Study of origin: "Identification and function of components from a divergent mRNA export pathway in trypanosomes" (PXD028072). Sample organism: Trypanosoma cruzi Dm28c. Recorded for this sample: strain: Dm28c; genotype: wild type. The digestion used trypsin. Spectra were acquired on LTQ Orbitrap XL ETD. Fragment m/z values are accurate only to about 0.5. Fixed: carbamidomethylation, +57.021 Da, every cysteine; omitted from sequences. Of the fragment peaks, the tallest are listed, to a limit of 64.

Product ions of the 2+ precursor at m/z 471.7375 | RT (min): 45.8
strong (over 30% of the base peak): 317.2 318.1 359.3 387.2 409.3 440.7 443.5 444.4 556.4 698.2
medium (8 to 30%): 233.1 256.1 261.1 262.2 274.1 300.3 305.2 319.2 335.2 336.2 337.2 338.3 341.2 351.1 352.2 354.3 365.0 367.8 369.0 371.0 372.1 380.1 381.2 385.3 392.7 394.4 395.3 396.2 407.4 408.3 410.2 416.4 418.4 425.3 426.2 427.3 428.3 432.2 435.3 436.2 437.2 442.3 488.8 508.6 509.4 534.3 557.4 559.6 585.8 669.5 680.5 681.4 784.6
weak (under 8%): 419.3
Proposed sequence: GTDIFFSR, 99%
Elemental formula: C43H63N11O13 | Share of listed intensity explained: 33% | Bonds covered: 6 of 7 | Protein: Uncharacterized protein (TCDM_02643, V5BQQ6) | Precursor neutral mass: 941.460 Da | Stretches of unproven order: S7-R8
Identified fragments:
| m/z | ion |
|---|---|
| 262.2 | y2 |
| 409.3 | y3 |
| 556.4 | y4 |
| 669.5 | y5 |
| 784.6 | y6 |
| 443.5 | y7++ |
| 274.1 | b3 |
| 387.2 | b4 |
| 534.3 | b5 |
| 681.4 | b6 |
| 256.1 | b3-H2O |
| 410.2 | y3 iso1 |
| 557.4 | y4 iso1 |